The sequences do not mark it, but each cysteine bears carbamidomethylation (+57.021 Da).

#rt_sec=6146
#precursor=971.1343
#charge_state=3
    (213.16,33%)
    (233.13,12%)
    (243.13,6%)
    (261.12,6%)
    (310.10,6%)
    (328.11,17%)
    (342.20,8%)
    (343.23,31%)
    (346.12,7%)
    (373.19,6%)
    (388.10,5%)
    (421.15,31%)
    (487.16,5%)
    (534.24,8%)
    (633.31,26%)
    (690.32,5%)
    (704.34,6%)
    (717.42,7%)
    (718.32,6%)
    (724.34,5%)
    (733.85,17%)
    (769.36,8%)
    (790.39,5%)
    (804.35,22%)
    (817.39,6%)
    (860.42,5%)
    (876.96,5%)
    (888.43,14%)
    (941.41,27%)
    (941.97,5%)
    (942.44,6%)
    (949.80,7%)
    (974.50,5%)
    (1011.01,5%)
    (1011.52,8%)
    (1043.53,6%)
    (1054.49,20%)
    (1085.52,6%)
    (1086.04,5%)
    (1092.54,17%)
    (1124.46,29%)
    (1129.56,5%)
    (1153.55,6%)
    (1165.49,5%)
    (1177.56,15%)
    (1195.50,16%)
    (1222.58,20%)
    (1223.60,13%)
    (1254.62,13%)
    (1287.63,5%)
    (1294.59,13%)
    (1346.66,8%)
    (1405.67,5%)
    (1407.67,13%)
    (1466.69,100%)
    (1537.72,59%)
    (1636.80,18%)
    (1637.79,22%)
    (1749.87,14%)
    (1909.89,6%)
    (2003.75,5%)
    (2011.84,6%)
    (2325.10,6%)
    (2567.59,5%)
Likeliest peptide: VIETDPSPYCIVAPDTVIHCEGDPVK
Assignment confidence: 99%
Modified residues: only the fixed ones
Elemental formula: C127H199N31O43S2
Calculated mass: 2910.3779 Da
Precursor mass error: +1.1 ppm
Intensity explained: 63%
Bond coverage: 15 of 25
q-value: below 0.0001
Protein's organism: Mytilus edulis
Measured neutral mass: 2910.381 Da
Residues the ladder does not order: V1-I2, T4-D5, P6-S7, P8-Y9, P14-D15, C20-D23, P24-K26
Interpreted peaks: b2 = 213.16 | int PY-CO = 233.13 | int IE = 243.13 | int PY = 261.12 | int ETD-H2O = 328.11 | b3 = 342.20 | y3 = 343.23 | int ETD = 346.12 | int CIV = 373.19 | int PYC = 421.15 | int PYCI = 534.24 | int PSPYCI = 718.32 | b7-H2O = 724.34 | y13^2 = 733.85 | y14^2 = 769.36 | y7 = 804.35 | y8 = 941.41 | y9 = 1054.49 | y19^2 = 1085.52 | y10 = 1153.55 | y21^2 = 1177.56 | y11 = 1254.62 | y13 = 1466.69 | y14 = 1537.72 | y15 = 1636.80 | y15+i = 1637.79 | y16 = 1749.87 | y17 = 1909.89

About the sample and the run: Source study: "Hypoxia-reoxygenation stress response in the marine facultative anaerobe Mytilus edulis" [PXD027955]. The sample comes from Mytilus edulis. Conditions of this sample: material: digestive gland mitochondria; extract: phosphoprotein enrichment; treatment: hypoxia-reoxygenation (10 min anoxia, 15 min reoxygenation). Digestion protease: trypsin. Instrument used: Q Exactive.